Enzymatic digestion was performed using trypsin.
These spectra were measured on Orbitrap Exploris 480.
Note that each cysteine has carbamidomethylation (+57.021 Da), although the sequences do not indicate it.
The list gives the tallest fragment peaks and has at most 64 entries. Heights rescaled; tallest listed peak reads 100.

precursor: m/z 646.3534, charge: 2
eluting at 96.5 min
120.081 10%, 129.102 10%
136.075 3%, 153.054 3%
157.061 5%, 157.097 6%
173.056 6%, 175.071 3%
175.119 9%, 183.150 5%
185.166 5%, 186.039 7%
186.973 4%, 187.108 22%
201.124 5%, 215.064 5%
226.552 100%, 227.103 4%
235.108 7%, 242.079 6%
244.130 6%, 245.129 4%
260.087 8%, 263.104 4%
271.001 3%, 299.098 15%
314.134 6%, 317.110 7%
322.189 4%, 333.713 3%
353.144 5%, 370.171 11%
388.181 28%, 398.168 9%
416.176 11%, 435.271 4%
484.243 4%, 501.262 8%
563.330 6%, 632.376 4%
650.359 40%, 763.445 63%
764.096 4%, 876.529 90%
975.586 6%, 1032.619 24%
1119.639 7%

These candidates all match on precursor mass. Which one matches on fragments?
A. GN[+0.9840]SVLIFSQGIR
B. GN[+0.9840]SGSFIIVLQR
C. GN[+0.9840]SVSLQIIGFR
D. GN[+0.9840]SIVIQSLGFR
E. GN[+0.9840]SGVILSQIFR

E, which is GN[+0.9840]SGVILSQIFR.

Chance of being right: 98%
Fragment assignments:
mz,ion
120.081,imm(F)
129.102,internal-GV-CO
157.097,internal-GV
173.056,b2
175.119,y1
201.124,internal-LS
242.079,b3-H2O
244.130,internal-SGV
260.087,b3
299.098,b4-H2O
317.110,b4
322.189,y2
388.181,a5
398.168,b5-H2O
416.176,b5
435.271,y3
563.330,y4
650.359,y5
763.445,y6
876.529,y7
975.586,y8
1032.619,y9
1119.639,y10